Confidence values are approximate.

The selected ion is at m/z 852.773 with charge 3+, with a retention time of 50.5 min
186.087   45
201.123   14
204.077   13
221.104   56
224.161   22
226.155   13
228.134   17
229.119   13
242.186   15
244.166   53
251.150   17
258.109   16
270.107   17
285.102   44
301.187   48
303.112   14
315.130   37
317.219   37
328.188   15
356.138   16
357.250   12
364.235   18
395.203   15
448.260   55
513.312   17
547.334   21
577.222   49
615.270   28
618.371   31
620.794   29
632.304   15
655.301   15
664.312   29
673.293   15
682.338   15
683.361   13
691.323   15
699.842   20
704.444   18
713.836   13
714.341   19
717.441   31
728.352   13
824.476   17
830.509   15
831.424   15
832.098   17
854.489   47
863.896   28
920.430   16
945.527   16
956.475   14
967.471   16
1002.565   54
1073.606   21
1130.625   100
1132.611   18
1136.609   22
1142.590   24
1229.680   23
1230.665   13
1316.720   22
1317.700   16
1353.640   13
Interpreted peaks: y3 +GLK at 317.219, y4 +M at 448.260, y5 +V at 547.334, y6 +A at 618.371, y7 +V at 717.441, y8 +I at 830.509, y9 +D at 945.527, y10 +G at 1002.565, y11 +A at 1073.606, y12 +G at 1130.625, y13 +V at 1229.680, y14 +S at 1316.720, y22^2+ at 1136.609, b2 +M[Oxidation]H at 285.102, b3 +A at 356.138, b10^2+ at 620.794, b11^2+ +S at 664.312, b12^2+ +V at 713.836, b16^2+ at 863.896, b17^2+ +I at 920.430, y2-H2O at 242.186, b2-CH4SO at 221.104, b11-H2O^2+ at 655.301, int. AN at 186.087, int. ID-CO at 201.123, int. VGA at 228.134, int. ID at 229.119, int. DIV at 328.188, b12^2+ isotope at 714.341
ID: M[Oxidation]HANKREEIDSVGAGDIVAVMGLK (prob. 0.99)
Modifications: oxidation on M1; Calculated monoisotopic mass: 2555.2836 Da; Explained intensity: 54%; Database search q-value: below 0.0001; Residues whose order the peaks leave open: M1-H2, N4-D10, G22-K24

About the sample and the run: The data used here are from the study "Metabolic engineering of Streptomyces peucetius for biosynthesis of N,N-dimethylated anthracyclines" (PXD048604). The sample derives from Streptomyces peucetius subsp. caesius. The proteins underwent trypsin digestion. Acquisition details: instrument Q Exactive HF, fragmentation HCD.